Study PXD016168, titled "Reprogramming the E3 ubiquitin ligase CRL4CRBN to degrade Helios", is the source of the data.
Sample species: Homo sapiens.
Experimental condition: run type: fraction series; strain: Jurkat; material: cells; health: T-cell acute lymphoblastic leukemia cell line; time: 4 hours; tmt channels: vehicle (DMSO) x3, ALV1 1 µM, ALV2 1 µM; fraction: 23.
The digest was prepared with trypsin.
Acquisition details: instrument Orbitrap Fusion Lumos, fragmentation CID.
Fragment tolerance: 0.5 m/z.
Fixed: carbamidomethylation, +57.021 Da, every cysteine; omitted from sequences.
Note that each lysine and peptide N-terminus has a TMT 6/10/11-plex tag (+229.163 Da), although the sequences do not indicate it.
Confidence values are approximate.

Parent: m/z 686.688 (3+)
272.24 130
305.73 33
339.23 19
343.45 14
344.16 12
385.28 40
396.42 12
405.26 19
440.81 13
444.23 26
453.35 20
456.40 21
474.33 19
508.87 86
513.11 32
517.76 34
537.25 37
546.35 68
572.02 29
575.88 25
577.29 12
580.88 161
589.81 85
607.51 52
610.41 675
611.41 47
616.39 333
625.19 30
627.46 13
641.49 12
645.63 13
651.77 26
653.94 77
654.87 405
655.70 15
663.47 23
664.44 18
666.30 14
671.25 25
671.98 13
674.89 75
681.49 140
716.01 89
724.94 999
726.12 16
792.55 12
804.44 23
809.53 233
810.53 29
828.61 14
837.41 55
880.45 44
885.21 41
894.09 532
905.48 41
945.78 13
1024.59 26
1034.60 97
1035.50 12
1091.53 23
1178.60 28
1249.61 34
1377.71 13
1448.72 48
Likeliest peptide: LMSENTEGSAQAPQLPR
Conf.: 99%
Mods: only the fixed ones | Molecular formula: C83[13C]4H145N24[15N]O30S | Intensity explained: 80% | Source protein: Mitogen-activated protein kinase kinase kinase kinase 5 (MAP4K5, Q9Y4K4) | Species: Homo sapiens | Precursor neutral mass: 2057.042 Da
Identified fragments:
b12(2+): 724.94
y5: 610.41
b15(2+): 894.09
b10-H2O(2+): 616.39
y7: 809.53
b9-H2O(2+): 580.88
y6: 681.49
y2: 272.24
b7: 1034.60
b12-H2O(2+): 716.01
b7-H2O(2+): 508.87
b9(2+): 589.81
b8(2+): 546.35
b14(2+): 837.41
b12: 1448.72
y5+i: 611.41
y8: 880.45
b15-H2O(2+): 885.21
b6: 905.48
y3: 385.28
b8-H2O(2+): 537.25
b10: 1249.61
y5(2+): 305.73
y10(2+): 513.11
y7+i: 810.53
b9: 1178.60
y10: 1024.59
y6-H2O: 663.47
b8: 1091.53
b5: 804.44
b2-H2O: 456.40
b2: 474.33
b11: 1377.71
b7+i: 1035.50